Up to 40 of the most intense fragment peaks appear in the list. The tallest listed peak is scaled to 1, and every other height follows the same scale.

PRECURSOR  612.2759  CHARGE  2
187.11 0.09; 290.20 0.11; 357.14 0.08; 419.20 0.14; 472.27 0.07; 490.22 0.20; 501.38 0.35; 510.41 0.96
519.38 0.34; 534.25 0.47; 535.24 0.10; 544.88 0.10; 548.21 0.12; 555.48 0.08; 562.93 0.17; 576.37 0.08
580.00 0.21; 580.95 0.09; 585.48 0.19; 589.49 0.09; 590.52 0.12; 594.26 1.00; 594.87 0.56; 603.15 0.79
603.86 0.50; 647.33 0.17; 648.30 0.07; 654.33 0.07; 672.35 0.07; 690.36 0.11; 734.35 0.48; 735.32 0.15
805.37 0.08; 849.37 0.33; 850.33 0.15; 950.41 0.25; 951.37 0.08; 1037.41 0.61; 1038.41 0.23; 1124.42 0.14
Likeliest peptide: VSSTDSLDEDR (near certain)
Formula: C47H78N14O24
Calculated monoisotopic mass: 1222.5313 Da
Share of listed intensity explained: 64%
Bonds covered: 9 of 10
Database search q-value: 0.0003
Specificity: one end was not made by the enzyme
Stretches of unproven order: D10-R11
Fragment annotation: 187.11 b2, 290.20 y2, 357.14 b4-H2O, 419.20 y3, 472.27 b5-H2O, 490.22 b5, 510.41 y9-H2O²⁺, 519.38 y9²⁺, 534.25 y4, 535.24 y4+i, 562.93 y10²⁺, 603.15 prec-H2O²⁺, 647.33 y5, 648.30 y5+i, 672.35 b7-H2O, 690.36 b7, 734.35 y6, 735.32 y6+i, 805.37 b8, 849.37 y7, 850.33 y7+i, 950.41 y8, 951.37 y8+i, 1037.41 y9, 1038.41 y9+i, 1124.42 y10

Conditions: Conditions of this sample: run type: standard; material: synthetic tryptic peptide pool. Spectra from Orbitrap Fusion ETD, fragmentation method CID. Expect fragment mass errors of up to 0.5 m/z. Material: synthetic peptides.